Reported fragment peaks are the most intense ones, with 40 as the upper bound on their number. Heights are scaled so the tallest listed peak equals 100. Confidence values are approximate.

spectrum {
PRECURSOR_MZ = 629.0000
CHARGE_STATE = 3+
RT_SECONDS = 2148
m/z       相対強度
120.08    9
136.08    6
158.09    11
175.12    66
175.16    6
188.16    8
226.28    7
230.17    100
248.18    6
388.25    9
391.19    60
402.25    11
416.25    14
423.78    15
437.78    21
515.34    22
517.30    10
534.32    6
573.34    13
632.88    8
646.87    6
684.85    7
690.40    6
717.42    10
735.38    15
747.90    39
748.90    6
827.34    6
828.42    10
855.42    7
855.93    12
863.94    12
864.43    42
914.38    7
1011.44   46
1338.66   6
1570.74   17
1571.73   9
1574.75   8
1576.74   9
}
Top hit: (tmt)-WTK(tmt)PSSFSDSER
Estimated probability: 99%
Lower-ranked matches: nothing close
Mods: a TMT 6/10/11-plex tag on the N-terminus and a TMT 6/10/11-plex tag on K3; Molecular formula: C78[13C]8H131N19[15N]2O26; Monoisotopic mass: 1883.9783 Da; Intensity explained: 66%; Backbone bonds with an ion: 9 of 11; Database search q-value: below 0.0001; Precursor neutral mass: 1883.978 Da; Order not shown by the fragments: S8-D9, S10-E11
Peak annotations: y_1+ (175.12); y_3+ (391.19); y_7+ (827.34); y_8+ (914.38); y_9+ (1011.44); y_10++ (684.85); y_11++ (735.38); b_1+ (416.25); b_2+ (517.30); b_3++ (437.78); b_6++ (573.34); b_7++ (646.87); b_9++ (747.90); b_11++ (855.93); y_1-NH3+ (158.09); a_1+ (388.25); imm F (120.08); whole tag (230.17)

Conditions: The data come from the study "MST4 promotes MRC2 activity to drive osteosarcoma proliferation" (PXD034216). Biological source: Homo sapiens. Recorded for this sample: strain: SaOS-2; material: osteosarcoma cells; tmt mix: MST4 overexpression and empty vector control, three replicates each. Protein digestion was performed with trypsin. Spectra were acquired by HCD fragmentation; the instrument was Orbitrap Fusion.